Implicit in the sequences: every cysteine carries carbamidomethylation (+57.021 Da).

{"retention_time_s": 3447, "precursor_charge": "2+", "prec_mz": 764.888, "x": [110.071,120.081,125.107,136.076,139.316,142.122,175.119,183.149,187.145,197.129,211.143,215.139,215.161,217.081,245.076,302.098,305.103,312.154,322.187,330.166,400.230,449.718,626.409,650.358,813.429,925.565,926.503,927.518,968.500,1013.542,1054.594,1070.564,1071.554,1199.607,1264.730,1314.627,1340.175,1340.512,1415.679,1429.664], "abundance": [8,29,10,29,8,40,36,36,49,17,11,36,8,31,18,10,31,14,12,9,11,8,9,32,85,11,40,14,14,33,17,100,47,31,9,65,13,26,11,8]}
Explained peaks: 120.081 immonium F, 136.076 immonium Y, 175.119 y1, 187.145 a2, 197.129 b2-H2O, 215.139 b2, 217.081 internal TD, 245.076 internal DE, 302.098 internal DEG, 312.154 b3-H2O, 322.187 y2, 330.166 b3, 650.358 y5, 813.429 y6, 926.503 y7, 1013.542 y8, 1070.564 y9, 1199.607 y10, 1314.627 y11, 1415.679 y12
Proposed peptides:
#1 LTDEGSLYNTIFR (confidence 0.99)
Modified residues: none
Explained intensity: 67%
Backbone bonds with an ion: 10 of 12
Organism: Sordaria macrospora
Precursor neutral mass: 1527.761 Da

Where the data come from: Species of origin: Sordaria macrospora. The sample: genotype: wild type; medium: SWG medium. Proteolysis was carried out with trypsin. Fragment spectra were generated by HCD and measured on Q Exactive HF.